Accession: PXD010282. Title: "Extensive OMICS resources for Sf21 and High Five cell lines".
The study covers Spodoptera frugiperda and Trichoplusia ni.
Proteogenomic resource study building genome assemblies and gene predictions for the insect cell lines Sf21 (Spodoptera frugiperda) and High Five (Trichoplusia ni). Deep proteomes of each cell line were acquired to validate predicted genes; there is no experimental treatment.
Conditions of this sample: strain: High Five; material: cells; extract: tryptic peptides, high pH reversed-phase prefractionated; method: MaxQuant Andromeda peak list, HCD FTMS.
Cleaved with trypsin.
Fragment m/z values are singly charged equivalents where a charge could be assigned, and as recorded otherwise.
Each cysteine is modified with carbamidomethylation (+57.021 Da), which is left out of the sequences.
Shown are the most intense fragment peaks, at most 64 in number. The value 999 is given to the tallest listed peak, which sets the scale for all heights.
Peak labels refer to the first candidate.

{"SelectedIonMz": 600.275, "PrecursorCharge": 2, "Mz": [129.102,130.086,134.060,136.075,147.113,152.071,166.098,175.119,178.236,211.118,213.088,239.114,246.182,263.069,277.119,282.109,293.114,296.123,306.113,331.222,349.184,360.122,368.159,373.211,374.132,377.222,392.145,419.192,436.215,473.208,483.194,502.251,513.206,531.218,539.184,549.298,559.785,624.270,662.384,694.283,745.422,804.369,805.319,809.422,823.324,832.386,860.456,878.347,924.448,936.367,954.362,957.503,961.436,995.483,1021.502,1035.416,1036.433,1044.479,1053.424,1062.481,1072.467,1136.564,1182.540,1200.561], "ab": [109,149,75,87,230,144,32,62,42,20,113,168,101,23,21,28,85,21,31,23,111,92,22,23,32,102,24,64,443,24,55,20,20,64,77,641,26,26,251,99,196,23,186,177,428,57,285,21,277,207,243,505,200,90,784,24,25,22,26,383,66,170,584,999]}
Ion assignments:
147.113	y1 +K
246.182	y2 +V
377.222	y3 +M
832.386	y6 +YYE
961.436	y7 +E
1062.481	y8 +T
239.114	b2 +HT
368.159	b3 +E
531.218	b4 +Y
694.283	b5 +Y
823.324	b6 +E
954.362	b7 +M
1053.424	b8 +V
129.102	y1-H2O
130.086	y1-NH3
1044.479	y8-H2O
513.206	b4-H2O
805.319	b6-H2O
936.367	b7-H2O
1035.416	b8-H2O
211.118	a2
136.075	immonium Y
Potential peptides:
#1 HTEYYEMVK - 0.99
Mods: none
Molecular formula: C54H78N12O17S
Matched intensity: 30%
Backbone bonds with an ion: 8 of 8
Protein: 5'-nucleotidase (LOC113508579, A0A7E5X2R7)
Measured neutral mass: 1198.535 Da